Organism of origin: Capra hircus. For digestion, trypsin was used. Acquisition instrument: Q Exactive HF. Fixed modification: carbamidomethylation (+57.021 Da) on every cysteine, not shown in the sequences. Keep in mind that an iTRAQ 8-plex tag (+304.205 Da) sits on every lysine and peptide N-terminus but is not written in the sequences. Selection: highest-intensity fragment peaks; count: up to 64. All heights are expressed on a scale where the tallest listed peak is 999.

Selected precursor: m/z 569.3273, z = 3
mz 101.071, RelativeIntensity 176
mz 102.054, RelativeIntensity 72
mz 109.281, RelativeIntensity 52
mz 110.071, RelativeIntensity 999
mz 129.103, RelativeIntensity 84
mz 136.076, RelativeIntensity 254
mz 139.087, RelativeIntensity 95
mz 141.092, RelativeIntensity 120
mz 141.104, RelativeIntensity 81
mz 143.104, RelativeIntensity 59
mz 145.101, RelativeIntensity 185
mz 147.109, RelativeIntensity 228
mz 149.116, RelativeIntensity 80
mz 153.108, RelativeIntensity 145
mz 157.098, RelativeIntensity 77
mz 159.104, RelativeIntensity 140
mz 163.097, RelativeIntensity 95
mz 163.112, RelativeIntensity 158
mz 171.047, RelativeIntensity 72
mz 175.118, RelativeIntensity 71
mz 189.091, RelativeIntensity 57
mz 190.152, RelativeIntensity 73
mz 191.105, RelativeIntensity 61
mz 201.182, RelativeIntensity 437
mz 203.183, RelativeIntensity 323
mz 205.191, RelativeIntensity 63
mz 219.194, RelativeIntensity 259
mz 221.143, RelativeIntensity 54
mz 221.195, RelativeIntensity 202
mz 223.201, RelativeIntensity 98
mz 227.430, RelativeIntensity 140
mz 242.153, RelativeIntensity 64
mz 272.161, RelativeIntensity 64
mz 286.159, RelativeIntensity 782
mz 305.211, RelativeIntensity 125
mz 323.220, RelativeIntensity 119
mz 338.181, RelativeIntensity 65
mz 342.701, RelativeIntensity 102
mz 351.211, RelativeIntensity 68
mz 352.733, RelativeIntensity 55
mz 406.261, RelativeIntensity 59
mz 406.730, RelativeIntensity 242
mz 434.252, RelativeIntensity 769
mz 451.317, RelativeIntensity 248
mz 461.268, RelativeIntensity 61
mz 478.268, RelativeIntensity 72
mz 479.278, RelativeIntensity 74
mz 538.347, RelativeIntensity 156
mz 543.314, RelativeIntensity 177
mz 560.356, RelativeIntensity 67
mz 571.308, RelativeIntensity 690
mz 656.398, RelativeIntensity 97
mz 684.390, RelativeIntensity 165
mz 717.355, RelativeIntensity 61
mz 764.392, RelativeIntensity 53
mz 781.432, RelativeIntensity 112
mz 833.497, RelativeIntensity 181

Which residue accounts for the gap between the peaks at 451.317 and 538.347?
Between the peaks lies a gap of 87.030, matching serine (S), for which the residue mass is 87.032.

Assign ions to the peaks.
451.317 = y1 | 538.347 = y2 | 781.432 = y4 | 434.252 = b1 | 571.308 = b2 | 286.159 = b2²⁺ | 684.390 = b3 | 342.701 = b3²⁺ | 406.730 = b4²⁺ | 406.261 = a1 | 543.314 = a2 | 656.398 = a3 | 101.071 = immonium Q | 102.054 = immonium E | 110.071 = immonium H | 305.211 = tag ion

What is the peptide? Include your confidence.
EHIQLNESK
Est. probability: 0.99